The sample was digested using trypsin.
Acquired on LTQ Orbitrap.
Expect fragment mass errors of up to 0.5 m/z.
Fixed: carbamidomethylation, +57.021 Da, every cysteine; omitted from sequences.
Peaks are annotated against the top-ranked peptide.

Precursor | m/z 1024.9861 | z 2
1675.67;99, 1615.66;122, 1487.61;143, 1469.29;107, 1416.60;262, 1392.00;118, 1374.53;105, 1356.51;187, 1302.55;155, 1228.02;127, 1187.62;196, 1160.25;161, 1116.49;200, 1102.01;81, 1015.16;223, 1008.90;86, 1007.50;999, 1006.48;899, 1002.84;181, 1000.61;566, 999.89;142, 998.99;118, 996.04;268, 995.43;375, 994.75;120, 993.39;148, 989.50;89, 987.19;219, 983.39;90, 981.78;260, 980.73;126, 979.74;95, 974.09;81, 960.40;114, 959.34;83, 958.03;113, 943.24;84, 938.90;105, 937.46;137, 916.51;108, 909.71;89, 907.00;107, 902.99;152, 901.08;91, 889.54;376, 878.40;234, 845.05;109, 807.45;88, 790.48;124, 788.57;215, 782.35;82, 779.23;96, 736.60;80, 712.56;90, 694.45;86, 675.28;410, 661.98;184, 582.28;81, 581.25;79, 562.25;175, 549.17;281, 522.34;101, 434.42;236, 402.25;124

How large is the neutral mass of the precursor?
With 1.00728 as the proton mass, (m/z − 1.00728) × 2 = 2047.958 Da.

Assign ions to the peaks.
[(562.25, "y5"), (581.25, "b10 2+"), (675.28, "y6"), (788.57, "y7"), (889.54, "y8"), (902.99, "y16 2+"), (916.51, "b8-NH3"), (1116.49, "y10"), (1187.62, "y11"), (1302.55, "y12"), (1356.51, "b12-H2O"), (1374.53, "b12"), (1416.60, "y13"), (1487.61, "b13"), (1615.66, "b14"), (1675.67, "y15")]

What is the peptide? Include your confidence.
LMECVNDAVQTLLQGDDK - very strong, 99%

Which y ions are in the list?
y5, y6, y7, y8, y10, y11, y12, y13, y15 and y16.

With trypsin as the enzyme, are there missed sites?
Missed cleavages: none.

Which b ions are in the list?
b10, b12, b13 and b14.